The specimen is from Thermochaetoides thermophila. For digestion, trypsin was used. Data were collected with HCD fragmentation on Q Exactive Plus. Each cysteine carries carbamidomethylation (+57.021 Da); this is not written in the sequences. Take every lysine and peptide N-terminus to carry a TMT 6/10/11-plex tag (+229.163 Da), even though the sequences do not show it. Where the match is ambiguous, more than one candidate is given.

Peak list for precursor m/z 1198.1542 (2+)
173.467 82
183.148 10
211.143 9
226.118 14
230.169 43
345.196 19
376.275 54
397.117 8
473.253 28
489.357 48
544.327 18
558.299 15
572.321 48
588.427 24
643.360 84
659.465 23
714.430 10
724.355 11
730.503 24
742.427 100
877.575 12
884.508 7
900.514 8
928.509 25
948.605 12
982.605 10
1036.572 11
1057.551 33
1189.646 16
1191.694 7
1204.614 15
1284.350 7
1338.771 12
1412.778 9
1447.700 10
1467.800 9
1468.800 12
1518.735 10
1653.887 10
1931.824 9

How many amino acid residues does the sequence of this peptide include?
Peptide length = 17 residues.

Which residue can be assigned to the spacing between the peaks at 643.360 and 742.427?
Peak-to-peak difference 99.067; matches valine (V), residue mass 99.068.

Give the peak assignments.
ion	m/z
y1+ +K	376.28
y2+ +I	489.36
y3+ +V	588.43
y4+ +A	659.47
y5+ +A	730.50
y6+ +F	877.58
y7+ +A	948.61
y9+ +NE	1191.69
y10+ +F	1338.77
y11+ +E	1467.80
y12+ +W	1653.89
b1+ +D	345.20
b2+ +Q	473.25
b3+ +V	572.32
b4+ +A	643.36
b5+ +V	742.43
b6+ +W	928.51
b7+ +E	1057.55
b8+ +F	1204.61
b10+ +NE	1447.70
b11+ +A	1518.74
a3+	544.33
a5+	714.43
a6+	900.51
precursor-NH3++	1189.65
intact tag	230.17
y11+ isotope	1468.80

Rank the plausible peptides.
DQVAVWEFNEAFAAVIK
ID confidence: 99%

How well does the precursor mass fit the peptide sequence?
Compared with the calculated m/z (1198.1567), the error amounts to -2.1 ppm.

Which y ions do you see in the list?
y1, y2, y3, y4, y5, y6, y7, y9, y10, y11 and y12.

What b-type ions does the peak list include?
b1, b2, b3, b4, b5, b6, b7, b8, b10 and b11.

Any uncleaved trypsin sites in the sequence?
Count: 0.